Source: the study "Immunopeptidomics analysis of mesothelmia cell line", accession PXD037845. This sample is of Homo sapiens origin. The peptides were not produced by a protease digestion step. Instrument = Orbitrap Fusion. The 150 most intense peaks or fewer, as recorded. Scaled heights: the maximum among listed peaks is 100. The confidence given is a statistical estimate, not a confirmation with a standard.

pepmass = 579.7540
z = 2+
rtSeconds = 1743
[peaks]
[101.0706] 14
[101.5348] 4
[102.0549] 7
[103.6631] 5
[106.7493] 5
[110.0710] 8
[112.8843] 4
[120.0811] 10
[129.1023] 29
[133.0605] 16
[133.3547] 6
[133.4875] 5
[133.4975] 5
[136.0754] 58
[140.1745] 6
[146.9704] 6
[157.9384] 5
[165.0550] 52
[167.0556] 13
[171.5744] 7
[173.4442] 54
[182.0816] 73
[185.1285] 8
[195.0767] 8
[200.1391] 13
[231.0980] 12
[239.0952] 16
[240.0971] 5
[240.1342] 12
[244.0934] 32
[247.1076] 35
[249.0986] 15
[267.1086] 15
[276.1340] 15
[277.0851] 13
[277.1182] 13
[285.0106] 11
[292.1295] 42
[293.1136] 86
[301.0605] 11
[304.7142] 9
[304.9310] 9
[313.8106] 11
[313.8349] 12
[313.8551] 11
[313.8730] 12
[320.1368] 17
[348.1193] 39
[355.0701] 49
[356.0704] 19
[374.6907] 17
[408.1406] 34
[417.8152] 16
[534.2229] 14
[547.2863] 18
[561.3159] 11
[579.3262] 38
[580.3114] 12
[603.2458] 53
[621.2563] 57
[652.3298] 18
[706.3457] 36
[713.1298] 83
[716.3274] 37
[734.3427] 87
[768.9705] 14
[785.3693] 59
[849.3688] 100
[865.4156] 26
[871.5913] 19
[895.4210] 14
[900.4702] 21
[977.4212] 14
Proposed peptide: KEM(+15.99)ESIDQY - 99%
Modifications: oxidation on M3
Molecular formula: C48H75N11O20S
Calculated mass: 1157.4911 Da
Mass error: +2.1 ppm
Explained intensity: 45%
Backbone bonds with an ion: 5 of 8
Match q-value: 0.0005
Observed mass: 1157.493 Da
Order taken from the database: K1-E4
Peak annotations:
101.0706 immonium Q
102.0549 immonium E
136.0754 immonium Y
182.0816 y1
240.1342 b2-18
292.1295 y2-18
293.1136 y2-17
408.1406 y3-17
534.2229 b4
603.2458 b5-18
621.2563 b5
706.3457 a6
716.3274 b6-18
734.3427 b6
785.3693 b7-64
849.3688 b7
977.4212 b8